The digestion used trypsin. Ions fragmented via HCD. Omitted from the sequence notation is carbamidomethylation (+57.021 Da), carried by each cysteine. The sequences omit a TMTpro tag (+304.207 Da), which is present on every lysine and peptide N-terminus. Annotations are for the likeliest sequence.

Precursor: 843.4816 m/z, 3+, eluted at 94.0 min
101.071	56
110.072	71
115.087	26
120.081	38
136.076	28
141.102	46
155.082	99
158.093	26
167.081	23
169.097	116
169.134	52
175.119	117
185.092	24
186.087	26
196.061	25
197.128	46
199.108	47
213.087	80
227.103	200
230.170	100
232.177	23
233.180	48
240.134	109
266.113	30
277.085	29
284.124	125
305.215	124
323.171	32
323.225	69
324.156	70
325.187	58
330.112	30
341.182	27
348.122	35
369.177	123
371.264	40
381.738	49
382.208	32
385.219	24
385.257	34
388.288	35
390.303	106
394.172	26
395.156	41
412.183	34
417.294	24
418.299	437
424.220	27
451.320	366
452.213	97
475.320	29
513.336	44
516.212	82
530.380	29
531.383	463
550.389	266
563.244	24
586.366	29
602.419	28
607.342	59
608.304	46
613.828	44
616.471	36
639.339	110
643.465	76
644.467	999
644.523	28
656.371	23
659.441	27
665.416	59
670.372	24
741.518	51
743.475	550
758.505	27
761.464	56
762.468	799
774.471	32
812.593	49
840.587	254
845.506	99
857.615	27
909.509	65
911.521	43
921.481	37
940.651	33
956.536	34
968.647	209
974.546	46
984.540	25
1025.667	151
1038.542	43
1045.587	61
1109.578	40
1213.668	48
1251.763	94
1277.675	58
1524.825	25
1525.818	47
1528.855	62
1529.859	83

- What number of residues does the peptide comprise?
  It contains 18 residues.

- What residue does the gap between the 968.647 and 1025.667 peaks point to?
  It works out to 57.020, which fits glycine (G) (residue mass 57.021).

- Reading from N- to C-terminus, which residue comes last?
  The residue is lysine (K).

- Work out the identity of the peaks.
  101.071 [imm. Q]; 141.102 [int. PA-CO]; 155.082 [int. GP]; 158.093 [int. QG-CO]; 169.097 [int. PA]; 169.134 [int. PV-CO]; 185.092 [int. PD-CO]; 186.087 [int. QG]; 197.128 [int. PV]; 199.108 [int. PE-CO]; 213.087 [int. PD]; 227.103 [int. PE]; 240.134 [int. PAA]; 266.113 [int. GPE-H2O]; 277.085 [int. EM[+15.9949]]; 284.124 [int. GPE]; 305.215 [tag ion]; 324.156 [int. PEP]; 325.187 [int. PVQ]; 330.112 [int. AEM[+15.9949]-H2O]; 348.122 [int. AEM[+15.9949]]; 369.177 [int. EPAA]; 381.738 [y4²⁺]; 382.208 [int. PVQG]; 390.303 [a1]; 412.183 [int. QGPE]; 418.299 [b1]; 451.320 [y1]; 516.212 [int. PAAEM[+15.9949]]; 531.383 [b2]; 550.389 [y2]; 607.342 [y9-CH4SO²⁺]; 608.304 [int. PVQGPE]; 616.471 [a3]; 639.339 [y9²⁺]; 644.467 [b3]; 665.416 [y3]; 741.518 [b4]; 762.468 [y4]; 812.593 [a5]; 840.587 [b5]; 845.506 [y5-CH4SO]; 909.509 [y5]; 940.651 [a6]; 968.647 [b6]; 974.546 [y6-CH4SO]; 1025.667 [b7]; 1038.542 [y6]; 1045.587 [y7-CH4SO]; 1109.578 [y7]; 1213.668 [y9-CH4SO]; 1251.763 [b9]; 1277.675 [y9]

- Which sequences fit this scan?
  1. IILPVQGPEPAAEM[+15.9949]PDVK (confidence 99%)

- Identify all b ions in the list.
  b1, b2, b3, b4, b5, b6, b7 and b9.